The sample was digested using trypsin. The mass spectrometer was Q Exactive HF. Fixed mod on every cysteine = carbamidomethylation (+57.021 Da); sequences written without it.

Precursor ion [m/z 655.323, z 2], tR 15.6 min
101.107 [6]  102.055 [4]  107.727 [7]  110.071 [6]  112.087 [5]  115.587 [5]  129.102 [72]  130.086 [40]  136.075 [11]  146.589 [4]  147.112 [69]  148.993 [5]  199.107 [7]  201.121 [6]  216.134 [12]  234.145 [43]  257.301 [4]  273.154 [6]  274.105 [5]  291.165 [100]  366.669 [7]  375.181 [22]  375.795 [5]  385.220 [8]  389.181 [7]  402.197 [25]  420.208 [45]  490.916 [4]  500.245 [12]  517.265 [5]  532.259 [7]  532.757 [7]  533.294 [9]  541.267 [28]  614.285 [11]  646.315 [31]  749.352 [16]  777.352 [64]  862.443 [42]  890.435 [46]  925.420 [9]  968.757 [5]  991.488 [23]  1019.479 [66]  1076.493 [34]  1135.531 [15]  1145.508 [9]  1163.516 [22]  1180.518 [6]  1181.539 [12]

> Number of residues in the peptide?
11 residues.

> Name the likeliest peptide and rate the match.
1. LDRDNYIQ[+0.9840]GSK	99%

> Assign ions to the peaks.
147.112 [y1], 234.145 [y2], 291.165 [y3], 420.208 [y4], 533.294 [y5], 925.420 [y8], 541.267 [y9 2+], 385.220 [b3], 500.245 [b4], 614.285 [b5], 777.352 [b6], 389.181 [b6 2+], 890.435 [b7], 1019.479 [b8], 1076.493 [b9], 1163.516 [b10], 129.102 [y1-H2O], 130.086 [y1-NH3], 216.134 [y2-H2O], 273.154 [y3-H2O], 402.197 [y4-H2O], 532.259 [y9-H2O 2+], 532.757 [y9-NH3 2+], 1145.508 [b10-H2O], 201.121 [a2], 749.352 [a6], 862.443 [a7], 991.488 [a8], 1135.531 [a10], 646.315 [precursor-H2O 2+], 274.105 [internal-Q[+0.9840]GS], 101.107 [imm(K)], 112.087 [imm(R-NH3)], 136.075 [imm(Y)]

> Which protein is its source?
Peptidase M20 dimerisation domain-containing protein (ASPBRDRAFT_164186, A0A1L9U3D3), residues 421 to 431.

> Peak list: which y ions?
y1, y2, y3, y4, y5, y8 and y9.